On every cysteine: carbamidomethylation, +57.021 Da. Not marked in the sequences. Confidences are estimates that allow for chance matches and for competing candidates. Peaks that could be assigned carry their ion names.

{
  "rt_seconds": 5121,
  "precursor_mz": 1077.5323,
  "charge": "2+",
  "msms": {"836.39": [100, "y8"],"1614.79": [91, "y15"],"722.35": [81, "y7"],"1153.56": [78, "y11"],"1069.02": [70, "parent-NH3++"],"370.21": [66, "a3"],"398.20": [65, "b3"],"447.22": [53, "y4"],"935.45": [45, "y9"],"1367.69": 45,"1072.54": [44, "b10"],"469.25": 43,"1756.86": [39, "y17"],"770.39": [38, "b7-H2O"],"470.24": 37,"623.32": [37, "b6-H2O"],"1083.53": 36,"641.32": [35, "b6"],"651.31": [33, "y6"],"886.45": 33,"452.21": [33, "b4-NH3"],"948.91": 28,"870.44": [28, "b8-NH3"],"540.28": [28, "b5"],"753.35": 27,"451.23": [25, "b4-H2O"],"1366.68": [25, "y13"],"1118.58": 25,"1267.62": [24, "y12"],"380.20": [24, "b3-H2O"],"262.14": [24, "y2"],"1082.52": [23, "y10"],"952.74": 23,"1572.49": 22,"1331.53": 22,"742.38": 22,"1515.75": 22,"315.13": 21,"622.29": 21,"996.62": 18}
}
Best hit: [+42.0106]-QNLAATFVNAFVNAGFGQDK - more likely than not, 80%

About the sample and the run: Sample source (organism): Arabidopsis thaliana. Experimental condition: extract: IgG bead affinity purification, in-gel tryptic digest. The protease used was trypsin. Instrument | maXis.